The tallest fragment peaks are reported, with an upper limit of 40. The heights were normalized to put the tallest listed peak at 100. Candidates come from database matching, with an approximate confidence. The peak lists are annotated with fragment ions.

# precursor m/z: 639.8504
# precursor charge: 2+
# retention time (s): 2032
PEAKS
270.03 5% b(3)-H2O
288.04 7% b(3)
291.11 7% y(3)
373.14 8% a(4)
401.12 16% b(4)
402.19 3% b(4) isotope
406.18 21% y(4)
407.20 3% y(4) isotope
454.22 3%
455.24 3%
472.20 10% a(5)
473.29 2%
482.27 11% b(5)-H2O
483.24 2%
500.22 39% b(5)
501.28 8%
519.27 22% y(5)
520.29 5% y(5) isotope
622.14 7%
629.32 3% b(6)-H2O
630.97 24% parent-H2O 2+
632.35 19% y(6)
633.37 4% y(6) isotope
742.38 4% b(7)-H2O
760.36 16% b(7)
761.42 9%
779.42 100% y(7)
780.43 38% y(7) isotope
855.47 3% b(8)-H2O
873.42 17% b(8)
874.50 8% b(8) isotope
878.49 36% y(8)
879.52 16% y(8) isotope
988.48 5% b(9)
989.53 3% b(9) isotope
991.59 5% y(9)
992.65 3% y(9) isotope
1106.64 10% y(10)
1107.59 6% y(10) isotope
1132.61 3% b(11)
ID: ATDLVFLIDGSK 0.99
Chemical formula: C58H95N13O19 | Error: -0.4 ppm | Explained intensity: 93% | Bonds covered: 9 of 11 | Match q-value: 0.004 | Protein: Matrilin-1 (MATN1, P21941) | Protein's organism: Homo sapiens | Termini: one end was not made by the enzyme

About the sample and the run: Source species: Homo sapiens. Conditions of this sample: material: nucleus pulposus tissue; extract: total protein (RIPA and 2% SDS), SDS-PAGE pre-fractionated. Protease used: trypsin. Acquisition: CID on LTQ Orbitrap Velos. MS2 resolution: low (0.5 m/z tolerance).